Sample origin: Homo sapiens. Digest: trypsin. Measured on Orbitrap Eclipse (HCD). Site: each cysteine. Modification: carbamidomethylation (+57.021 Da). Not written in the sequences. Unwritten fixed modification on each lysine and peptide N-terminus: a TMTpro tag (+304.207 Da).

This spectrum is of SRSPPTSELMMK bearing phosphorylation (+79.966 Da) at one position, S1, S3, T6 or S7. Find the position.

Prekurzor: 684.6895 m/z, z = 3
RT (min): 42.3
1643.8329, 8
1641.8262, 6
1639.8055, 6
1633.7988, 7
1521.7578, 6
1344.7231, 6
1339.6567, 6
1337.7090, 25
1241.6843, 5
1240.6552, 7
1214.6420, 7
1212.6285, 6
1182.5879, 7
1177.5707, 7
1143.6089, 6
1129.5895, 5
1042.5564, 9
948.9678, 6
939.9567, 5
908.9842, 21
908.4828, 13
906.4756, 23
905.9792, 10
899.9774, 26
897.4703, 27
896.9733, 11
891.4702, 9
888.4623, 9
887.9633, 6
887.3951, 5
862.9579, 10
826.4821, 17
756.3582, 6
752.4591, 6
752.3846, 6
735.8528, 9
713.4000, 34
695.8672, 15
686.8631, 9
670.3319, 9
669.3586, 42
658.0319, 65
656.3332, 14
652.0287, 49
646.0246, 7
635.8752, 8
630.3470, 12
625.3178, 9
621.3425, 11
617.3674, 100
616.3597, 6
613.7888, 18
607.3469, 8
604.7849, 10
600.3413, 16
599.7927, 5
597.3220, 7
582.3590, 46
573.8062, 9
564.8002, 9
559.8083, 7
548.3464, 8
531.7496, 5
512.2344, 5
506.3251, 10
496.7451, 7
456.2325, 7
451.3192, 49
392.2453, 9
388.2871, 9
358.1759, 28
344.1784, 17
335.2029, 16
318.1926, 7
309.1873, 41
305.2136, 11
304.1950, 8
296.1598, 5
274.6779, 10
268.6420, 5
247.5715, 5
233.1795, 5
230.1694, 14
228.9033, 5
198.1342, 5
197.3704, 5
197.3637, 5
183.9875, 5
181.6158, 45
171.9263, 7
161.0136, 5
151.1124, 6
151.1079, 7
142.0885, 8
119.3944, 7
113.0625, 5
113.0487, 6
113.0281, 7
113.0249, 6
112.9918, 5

It is on S3, making the peptide SRS[Phospho]PPTSELMMK. A fit to b2^2 at 274.6779, b1 at 392.2453 and b2 at 548.3464 is obtained with S3 and not with S1. On the basis of b3^2 at 358.1759, y9^2 at 669.3586 and y9 at 1337.7090, the site that fits is S3, not T6. Judged by b3^2 at 358.1759, y9^2 at 669.3586 and y9 at 1337.7090, the fit is to S3 and not to S7.

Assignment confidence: 99%
Ions assigned: [(274.6779, "b2^2"), (296.1598, "internal-PPT"), (305.2136, "whole tag"), (309.1873, "b3-H3PO4^2"), (358.1759, "b3^2"), (392.2453, "b1"), (451.3192, "y1"), (496.7451, "b6-H2O^2"), (512.2344, "internal-PPTSE"), (548.3464, "b2"), (564.8002, "b8-H3PO4^2"), (582.3590, "y2"), (604.7849, "b8-H2O^2"), (613.7888, "b8^2"), (617.3674, "b3-H3PO4"), (621.3425, "b9-H3PO4^2"), (625.3178, "internal-PPTSEL"), (652.0287, "prec-H3PO4^3"), (669.3586, "y9^2"), (670.3319, "b9^2"), (686.8631, "b10-H3PO4^2"), (713.4000, "y3"), (735.8528, "b10^2"), (752.3846, "b11-H3PO4^2"), (826.4821, "y4"), (1042.5564, "y6"), (1143.6089, "y7"), (1240.6552, "y8"), (1241.6843, "b9-H3PO4"), (1337.7090, "y9"), (1339.6567, "b9")]